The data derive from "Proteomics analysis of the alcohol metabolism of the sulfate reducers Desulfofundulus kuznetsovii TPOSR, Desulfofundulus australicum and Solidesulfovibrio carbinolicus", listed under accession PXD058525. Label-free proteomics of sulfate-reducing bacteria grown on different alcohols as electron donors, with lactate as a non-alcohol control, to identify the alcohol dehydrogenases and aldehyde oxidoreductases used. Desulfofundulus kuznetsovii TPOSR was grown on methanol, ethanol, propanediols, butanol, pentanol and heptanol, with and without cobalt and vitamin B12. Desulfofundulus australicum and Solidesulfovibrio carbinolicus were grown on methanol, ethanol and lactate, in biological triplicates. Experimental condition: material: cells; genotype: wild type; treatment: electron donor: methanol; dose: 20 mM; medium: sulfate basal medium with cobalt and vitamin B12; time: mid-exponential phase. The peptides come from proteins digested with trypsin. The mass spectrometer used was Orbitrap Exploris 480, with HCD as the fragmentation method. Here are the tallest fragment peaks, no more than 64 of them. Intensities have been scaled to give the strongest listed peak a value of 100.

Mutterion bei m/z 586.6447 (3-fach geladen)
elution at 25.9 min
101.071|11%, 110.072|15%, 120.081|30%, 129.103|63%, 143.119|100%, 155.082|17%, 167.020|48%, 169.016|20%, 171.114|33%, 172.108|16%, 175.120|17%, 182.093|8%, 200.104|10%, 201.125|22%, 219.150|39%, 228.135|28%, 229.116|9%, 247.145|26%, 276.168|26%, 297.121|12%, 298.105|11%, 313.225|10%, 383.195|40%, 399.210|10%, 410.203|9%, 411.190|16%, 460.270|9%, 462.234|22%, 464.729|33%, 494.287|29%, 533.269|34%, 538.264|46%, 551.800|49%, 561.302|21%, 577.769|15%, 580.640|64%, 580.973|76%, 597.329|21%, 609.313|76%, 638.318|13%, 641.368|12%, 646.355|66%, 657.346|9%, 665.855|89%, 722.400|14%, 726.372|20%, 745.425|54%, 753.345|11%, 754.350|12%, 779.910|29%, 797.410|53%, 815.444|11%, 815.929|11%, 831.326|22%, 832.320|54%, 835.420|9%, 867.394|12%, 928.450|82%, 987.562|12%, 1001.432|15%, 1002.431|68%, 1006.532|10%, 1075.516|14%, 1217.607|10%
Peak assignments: y1 175.120; y2 276.168; y4 533.269; y5 646.355; y6 745.425; y9 987.562; y9^2 494.287; y10^2 551.800; y11^2 609.313; y12^2 665.855; y13^2 722.400; y14^2 779.910; b2 200.104; y12-17^2 657.346; b2-18 182.093; b3-18 297.121; b3-17 298.105; b4-18 410.203; b4-17 411.190; b6-18 638.318; b7-18 753.345; b9-18 867.394; a1 101.071; a2 172.108; precursor-18^3 580.640; precursor-17^3 580.973
Rank 1: QADILDDGGKVIQETR
Assignment confidence: 0.99
Monoisotopic mass: 1756.8955 Da
Error: +9.5 ppm
Bonds covered: 11 of 15
Source protein: Aspartyl/glutamyl-tRNA(Asn/Gln) amidotransferase subunit B (gatB, A0A4P6HP37)
Observed mass: 1756.912 Da